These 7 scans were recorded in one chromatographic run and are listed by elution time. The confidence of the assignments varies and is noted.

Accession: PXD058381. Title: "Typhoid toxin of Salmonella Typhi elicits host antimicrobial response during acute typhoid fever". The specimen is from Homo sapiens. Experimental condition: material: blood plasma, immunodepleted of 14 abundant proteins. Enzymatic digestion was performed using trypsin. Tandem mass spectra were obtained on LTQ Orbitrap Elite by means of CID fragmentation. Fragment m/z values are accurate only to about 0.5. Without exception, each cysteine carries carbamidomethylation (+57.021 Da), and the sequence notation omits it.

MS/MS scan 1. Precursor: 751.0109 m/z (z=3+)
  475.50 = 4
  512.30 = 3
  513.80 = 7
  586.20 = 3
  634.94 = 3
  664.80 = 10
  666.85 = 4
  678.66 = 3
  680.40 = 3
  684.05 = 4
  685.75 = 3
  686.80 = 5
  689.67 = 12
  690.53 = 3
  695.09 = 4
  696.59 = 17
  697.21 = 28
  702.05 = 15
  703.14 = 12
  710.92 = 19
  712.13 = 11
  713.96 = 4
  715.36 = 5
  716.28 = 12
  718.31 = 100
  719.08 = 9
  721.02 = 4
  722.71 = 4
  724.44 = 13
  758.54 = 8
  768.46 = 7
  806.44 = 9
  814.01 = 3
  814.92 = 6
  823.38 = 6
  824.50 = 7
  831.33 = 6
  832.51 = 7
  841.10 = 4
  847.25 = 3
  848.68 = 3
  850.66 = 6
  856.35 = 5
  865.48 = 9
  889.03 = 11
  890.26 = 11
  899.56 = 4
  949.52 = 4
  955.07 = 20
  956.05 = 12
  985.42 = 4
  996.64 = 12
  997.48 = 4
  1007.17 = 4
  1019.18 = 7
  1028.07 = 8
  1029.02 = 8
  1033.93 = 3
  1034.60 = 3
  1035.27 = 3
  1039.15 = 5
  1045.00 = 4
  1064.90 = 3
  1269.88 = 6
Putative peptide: VPMM[Oxidation]LQDQEHHWYLHDR
How sure: possible, 55%
Other possibilities: VPM[Oxidation]MLQDQEHHWYLHDR - possible, 45%
Same sequence; the site is what is uncertain.
Protein match: Kallistatin (SERPINA4, P29622)
Labelled peaks under the best match:
* 718.31 = y16+++
* 710.92 = y10++
* 716.28 = b6
* 889.03 = y13++ or y6
* 1028.07 = y15++
* 831.33 = b7
* 856.35 = b13++

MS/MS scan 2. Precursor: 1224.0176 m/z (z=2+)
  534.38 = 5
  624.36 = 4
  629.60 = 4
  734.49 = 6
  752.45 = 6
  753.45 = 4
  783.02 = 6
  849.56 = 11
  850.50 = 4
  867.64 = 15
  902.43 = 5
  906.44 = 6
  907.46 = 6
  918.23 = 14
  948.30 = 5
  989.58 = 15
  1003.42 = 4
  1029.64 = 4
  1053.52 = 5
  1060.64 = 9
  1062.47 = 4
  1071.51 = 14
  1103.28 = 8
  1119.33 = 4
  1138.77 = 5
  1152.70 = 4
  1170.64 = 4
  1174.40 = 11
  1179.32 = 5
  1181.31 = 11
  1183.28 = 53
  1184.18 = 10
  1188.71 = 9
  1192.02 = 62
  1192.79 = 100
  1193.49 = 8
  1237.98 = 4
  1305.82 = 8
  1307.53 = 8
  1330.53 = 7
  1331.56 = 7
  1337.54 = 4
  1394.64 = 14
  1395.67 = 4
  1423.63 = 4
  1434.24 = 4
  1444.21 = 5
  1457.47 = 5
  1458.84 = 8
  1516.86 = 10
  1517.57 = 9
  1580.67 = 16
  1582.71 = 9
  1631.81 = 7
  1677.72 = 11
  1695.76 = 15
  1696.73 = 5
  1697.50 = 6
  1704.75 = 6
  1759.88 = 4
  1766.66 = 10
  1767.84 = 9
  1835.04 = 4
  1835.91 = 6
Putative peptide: ELFYKADGESCSASMM[Oxidation]YQEGK
How sure: possible, 60%
Other possibilities: ELFYKADGESCSASM[Oxidation]MYQEGK - unlikely, 35%
Same sequence; the site is what is uncertain.
Protein match: Antithrombin-III (SERPINC1, P01008)
Labelled peaks under the best match:
* 1580.67 = y14
* 989.58 = y8
* 1695.76 = y15
* 867.64 = b7
* 1394.64 = y12
* 1677.72 = y15-H2O
* 849.56 = b7-H2O
* 1766.66 = y16
* 1767.84 = y16 isotope
* 1060.64 = y9
* 1458.84 = b13
* 1307.53 = y11
* 1103.28 = y19++
* 907.46 = b8-NH3
* 734.49 = b6-H2O
* 752.45 = b6
* 906.44 = b8-H2O
* 1696.73 = y15 isotope
* 1053.52 = b9
* 948.30 = y17++
* 902.43 = y7
* 1395.67 = y12 isotope
* 624.36 = y5
* 1029.64 = y18++

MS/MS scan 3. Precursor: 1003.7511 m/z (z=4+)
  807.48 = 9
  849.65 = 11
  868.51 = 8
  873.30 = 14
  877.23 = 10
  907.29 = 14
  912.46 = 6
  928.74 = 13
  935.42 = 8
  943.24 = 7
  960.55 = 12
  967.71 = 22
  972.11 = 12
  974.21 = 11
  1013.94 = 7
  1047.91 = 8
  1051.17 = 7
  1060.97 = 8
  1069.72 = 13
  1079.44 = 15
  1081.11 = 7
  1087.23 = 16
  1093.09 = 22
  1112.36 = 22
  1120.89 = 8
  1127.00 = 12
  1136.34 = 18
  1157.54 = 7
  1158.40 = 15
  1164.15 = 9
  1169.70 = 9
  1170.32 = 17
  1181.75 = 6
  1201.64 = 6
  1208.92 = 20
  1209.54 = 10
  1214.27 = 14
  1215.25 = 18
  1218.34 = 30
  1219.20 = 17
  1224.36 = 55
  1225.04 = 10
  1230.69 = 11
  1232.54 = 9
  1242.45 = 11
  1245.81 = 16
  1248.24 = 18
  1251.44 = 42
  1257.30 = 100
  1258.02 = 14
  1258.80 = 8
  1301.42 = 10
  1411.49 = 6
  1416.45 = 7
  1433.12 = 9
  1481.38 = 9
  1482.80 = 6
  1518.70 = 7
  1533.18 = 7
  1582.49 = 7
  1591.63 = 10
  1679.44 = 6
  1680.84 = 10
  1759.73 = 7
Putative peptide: unassigned

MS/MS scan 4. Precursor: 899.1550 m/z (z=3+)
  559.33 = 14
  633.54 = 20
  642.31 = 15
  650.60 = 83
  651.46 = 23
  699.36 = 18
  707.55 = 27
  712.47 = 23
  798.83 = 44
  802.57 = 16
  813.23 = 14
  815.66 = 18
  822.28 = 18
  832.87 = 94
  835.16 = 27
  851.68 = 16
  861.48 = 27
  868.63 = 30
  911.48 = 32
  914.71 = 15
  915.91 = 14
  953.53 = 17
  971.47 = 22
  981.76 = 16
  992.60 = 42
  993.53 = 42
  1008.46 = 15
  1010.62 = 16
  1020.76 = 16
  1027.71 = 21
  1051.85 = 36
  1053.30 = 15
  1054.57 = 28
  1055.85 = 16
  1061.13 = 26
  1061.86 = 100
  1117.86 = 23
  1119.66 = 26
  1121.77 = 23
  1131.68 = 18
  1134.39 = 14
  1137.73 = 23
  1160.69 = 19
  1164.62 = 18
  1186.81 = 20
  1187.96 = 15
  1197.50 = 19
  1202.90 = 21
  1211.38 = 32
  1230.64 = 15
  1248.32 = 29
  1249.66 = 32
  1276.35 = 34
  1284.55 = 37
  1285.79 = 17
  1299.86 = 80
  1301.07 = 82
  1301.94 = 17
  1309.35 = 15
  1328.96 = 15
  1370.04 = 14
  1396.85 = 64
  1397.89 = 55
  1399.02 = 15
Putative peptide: SITCIHGVWTQLPQCVAIDKLKK
How sure: confident, 99%
Other possibilities: none in contention
Precursor error: +3.0 ppm; Explained intensity: 40%; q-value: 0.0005; Protein match: Complement factor H (CFH, P08603)
Labelled peaks:
* 832.87 = y21+++
* 650.60 = y11++
* 1299.86 = y11
* 1396.85 = b12
* 1397.89 = b12 isotope
* 992.60 = y17++
* 1211.38 = b21++
* 868.63 = b8
* 1248.32 = y21++
* 1054.57 = b9
* 1061.13 = y18++
* 1137.73 = b10-H2O
* 1117.86 = y19++
* 712.47 = b6
* 1202.90 = y10
* 633.54 = b11-H2O++
* 699.36 = b12++
* 815.66 = y7
* 914.71 = y8 or y15++

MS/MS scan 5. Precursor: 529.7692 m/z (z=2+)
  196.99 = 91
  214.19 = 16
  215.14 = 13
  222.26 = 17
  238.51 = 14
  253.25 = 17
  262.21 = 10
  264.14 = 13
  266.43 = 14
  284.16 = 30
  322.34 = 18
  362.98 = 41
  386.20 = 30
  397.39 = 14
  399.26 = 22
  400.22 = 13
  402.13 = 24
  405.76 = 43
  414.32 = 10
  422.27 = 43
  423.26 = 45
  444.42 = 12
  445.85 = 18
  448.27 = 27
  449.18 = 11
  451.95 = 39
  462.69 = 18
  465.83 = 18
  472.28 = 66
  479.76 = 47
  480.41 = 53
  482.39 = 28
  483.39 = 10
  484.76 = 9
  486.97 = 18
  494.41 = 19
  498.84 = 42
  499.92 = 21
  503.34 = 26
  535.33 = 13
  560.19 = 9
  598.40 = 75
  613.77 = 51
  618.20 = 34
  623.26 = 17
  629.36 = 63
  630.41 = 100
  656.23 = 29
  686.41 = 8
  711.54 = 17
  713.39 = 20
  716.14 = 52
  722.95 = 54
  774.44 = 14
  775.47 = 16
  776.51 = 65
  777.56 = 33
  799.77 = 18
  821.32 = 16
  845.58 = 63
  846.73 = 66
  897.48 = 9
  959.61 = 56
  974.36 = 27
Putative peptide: none found

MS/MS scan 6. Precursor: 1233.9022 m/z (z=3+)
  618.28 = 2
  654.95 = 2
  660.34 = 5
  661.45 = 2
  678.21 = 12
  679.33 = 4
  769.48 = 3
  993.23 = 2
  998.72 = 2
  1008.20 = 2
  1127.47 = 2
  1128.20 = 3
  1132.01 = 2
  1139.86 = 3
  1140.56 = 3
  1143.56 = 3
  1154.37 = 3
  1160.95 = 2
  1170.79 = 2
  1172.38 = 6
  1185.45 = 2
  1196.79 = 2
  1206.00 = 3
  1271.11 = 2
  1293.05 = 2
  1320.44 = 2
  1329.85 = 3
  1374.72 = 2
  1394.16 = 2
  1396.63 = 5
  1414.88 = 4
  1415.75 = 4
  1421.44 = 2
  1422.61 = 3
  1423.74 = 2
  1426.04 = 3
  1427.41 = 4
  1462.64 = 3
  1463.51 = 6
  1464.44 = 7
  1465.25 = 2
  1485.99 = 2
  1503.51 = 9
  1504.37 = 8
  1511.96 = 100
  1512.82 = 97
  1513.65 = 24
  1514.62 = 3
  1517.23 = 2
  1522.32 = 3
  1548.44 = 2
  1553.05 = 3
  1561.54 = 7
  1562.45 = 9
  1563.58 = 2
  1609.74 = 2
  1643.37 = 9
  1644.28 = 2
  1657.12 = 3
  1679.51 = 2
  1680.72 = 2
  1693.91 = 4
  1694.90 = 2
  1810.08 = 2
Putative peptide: ADKTYVPPPFSQDLFTFHADMCQSQNEELQR
How sure: probable, 90%
Other possibilities: none in contention
Precursor error: +2.1 ppm; Explained intensity: 35%; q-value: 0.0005; Protein match: Afamin (AFM, P43652)
Labelled peaks:
* 1511.96 = y25++
* 678.21 = b6
* 1503.51 = y25-NH3++
* 1561.54 = y26++
* 660.34 = b6-H2O
* 679.33 = b6 isotope
* 1414.88 = y23++
* 769.48 = y12++
* 1422.61 = y11
* 661.45 = b6-H2O isotope
* 1423.74 = y11 isotope

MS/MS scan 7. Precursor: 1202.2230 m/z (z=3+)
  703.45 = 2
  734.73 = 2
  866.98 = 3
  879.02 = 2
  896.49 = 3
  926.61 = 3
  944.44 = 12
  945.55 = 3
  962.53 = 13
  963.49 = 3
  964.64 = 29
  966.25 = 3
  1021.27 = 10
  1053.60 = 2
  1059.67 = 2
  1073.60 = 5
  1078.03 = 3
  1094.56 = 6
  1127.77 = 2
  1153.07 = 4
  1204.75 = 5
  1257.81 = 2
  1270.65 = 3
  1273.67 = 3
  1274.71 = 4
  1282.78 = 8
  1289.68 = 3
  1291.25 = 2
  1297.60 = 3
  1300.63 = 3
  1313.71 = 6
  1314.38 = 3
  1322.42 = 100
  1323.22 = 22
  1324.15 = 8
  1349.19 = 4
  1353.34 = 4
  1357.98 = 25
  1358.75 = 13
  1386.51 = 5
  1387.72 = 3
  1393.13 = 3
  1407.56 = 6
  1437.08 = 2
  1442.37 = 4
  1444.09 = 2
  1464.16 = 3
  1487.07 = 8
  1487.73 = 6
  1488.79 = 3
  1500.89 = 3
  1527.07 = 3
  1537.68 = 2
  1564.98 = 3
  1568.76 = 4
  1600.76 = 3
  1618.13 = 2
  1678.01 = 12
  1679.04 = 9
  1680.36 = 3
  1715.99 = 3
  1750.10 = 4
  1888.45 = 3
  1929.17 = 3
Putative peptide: CSGTEASVVAPPPVVLLPDVETPSEEDCM[Oxidation]FGNGK
How sure: probable, 90%
Other possibilities: none in contention
Precursor error: +1.5 ppm; Explained intensity: 55%; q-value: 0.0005; Protein match: Plasminogen (PLG, P00747)
Labelled peaks:
* 1322.42 = y24++
* 964.64 = y17++
* 1357.98 = y25++
* 962.53 = b10
* 1678.01 = b17
* 944.44 = y8
* 1021.27 = y18++
* 1679.04 = b17 isotope
* 1487.73 = y13
* 1073.60 = y9
* 1273.67 = y23++
* 1488.79 = y13 isotope
* 1289.68 = y11
* 963.49 = b10 isotope
* 1564.98 = b16
* 879.02 = b18-H2O++
* 1257.81 = b25-H2O++